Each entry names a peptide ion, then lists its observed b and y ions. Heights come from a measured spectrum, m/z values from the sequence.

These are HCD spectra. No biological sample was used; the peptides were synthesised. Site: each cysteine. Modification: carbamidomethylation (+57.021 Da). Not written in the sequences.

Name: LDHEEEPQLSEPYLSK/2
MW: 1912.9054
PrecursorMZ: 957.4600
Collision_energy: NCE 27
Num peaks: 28
147.113 5 y1
234.145 21 y2
347.229 12 y3
366.177 23 b3
495.220 26 b4
510.292 3 y4
607.345 69 y5
624.262 28 b5
702.818 3 b12 2+
736.388 9 y6
753.305 94 b6
784.349 4 b13 2+
823.420 22 y7
840.891 5 b14 2+
843.404 66 y14 2+
850.358 4 b7
900.918 9 y15 2+
936.504 9 y8
978.416 6 b8
1091.500 17 b9
1161.615 100 y10
1178.532 7 b10
1290.658 22 y11
1307.575 30 b11
1419.700 22 y12
1548.743 14 y13
1567.691 6 b13
1680.775 7 b14

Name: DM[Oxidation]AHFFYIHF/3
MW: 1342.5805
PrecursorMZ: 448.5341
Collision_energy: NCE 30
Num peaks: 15
166.086 22 y1
263.070 10 b2
290.150 5 y4 2+
303.145 100 y2
363.684 6 y5 2+
416.229 34 y3
471.166 13 b4
505.748 14 y7 2+
541.266 20 y8 2+
579.293 54 y4
618.234 7 b5
726.361 19 y5
765.302 8 b6
873.429 19 y6
928.366 6 b7

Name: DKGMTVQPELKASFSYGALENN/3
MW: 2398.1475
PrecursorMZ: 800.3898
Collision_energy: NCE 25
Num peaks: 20
133.061 29 y1
244.129 6 b2
247.104 35 y2
376.146 20 y3
489.230 5 y4
617.289 7 y6
632.307 23 b6
707.354 7 y13 2+
760.366 47 b7
766.893 10 b14 2+
771.875 13 y14 2+
810.409 11 b15 2+
891.940 11 b16 2+
920.451 27 b17 2+
955.969 100 b18 2+
986.461 8 b9
1012.512 46 b19 2+
1077.033 56 b20 2+
1099.545 8 b10
1134.054 15 b21 2+

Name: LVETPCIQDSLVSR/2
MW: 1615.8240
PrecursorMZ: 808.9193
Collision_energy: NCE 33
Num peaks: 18
175.119 5 y1
213.160 43 b2
262.151 9 y2
342.202 16 b3
361.219 5 y3
443.250 7 b4
474.303 3 y4
539.271 3 y9 2+
561.336 25 y5
587.798 53 y10 2+
638.322 9 y11 2+
676.362 14 y6
804.421 31 y7
917.505 20 y8
1077.536 15 y9
1174.589 100 y10
1275.636 15 y11
1404.679 14 y12

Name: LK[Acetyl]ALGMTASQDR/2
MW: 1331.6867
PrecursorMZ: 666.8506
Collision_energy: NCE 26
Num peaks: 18
175.119 4 y1
284.197 58 b2
290.146 2 y2
355.234 53 b3
418.204 2 y3
468.318 11 b4
505.237 7 y4
525.340 3 b5
576.274 8 y5
610.309 13 y11 2+
656.380 4 b6
677.321 19 y6
757.428 2 b7
808.362 12 y7
828.465 1 b8
865.383 63 y8
978.467 41 y9
1049.504 100 y10

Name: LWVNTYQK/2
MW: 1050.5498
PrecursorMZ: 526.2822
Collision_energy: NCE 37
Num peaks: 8
147.113 13 y1
275.171 32 y2
300.171 60 b2
438.235 32 y3
539.282 30 y4
653.325 53 y5
752.394 100 y6
938.473 20 y7

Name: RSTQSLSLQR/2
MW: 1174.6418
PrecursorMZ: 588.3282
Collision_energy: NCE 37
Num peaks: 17
175.119 100 y1
303.178 8 y2
345.188 6 b3
380.701 5 b7 2+
416.262 6 y3
473.247 9 b4
503.294 8 y4
560.279 24 b5
616.378 7 y5
673.363 28 b6
703.410 21 y6
760.395 45 b7
831.468 17 y7
873.479 36 b8
932.516 29 y8
1001.537 41 b9
1019.548 71 y9